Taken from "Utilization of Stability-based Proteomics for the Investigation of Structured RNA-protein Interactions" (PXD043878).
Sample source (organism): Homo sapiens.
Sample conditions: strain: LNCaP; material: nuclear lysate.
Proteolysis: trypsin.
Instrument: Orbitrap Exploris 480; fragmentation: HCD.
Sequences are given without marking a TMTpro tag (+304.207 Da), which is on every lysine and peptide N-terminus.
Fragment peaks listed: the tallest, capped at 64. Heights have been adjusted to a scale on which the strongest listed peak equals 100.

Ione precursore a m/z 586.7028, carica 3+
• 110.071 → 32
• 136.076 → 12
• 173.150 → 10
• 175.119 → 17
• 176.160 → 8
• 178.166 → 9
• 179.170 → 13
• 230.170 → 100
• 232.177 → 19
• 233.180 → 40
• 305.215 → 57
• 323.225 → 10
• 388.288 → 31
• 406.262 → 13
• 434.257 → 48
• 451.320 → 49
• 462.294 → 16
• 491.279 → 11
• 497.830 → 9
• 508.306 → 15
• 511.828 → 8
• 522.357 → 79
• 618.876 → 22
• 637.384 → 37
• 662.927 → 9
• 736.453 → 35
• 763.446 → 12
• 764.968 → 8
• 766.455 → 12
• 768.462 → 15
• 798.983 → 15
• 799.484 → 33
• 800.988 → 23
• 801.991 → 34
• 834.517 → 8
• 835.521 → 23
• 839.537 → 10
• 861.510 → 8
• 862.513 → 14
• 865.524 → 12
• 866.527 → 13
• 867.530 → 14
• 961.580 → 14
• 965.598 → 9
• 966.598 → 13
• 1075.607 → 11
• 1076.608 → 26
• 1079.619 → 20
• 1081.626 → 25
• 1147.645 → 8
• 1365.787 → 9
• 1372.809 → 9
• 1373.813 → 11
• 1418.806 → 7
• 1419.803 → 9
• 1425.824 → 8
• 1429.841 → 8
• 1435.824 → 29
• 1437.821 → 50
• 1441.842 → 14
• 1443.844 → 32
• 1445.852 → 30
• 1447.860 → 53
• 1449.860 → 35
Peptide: EGKVVDAK (confidence 99%)
Matched intensity: 29%; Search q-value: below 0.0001; Observed mass: 1757.087 Da
Ion assignments: 522.357 y2, 305.215 cleaved tag, 451.320 y1, 434.257 b1, 637.384 y3, 736.453 y4, 835.521 y5, 618.876 b6++, 462.294 b3++, 406.262 a1, 491.279 b2, 662.927 y7++, 511.828 b4++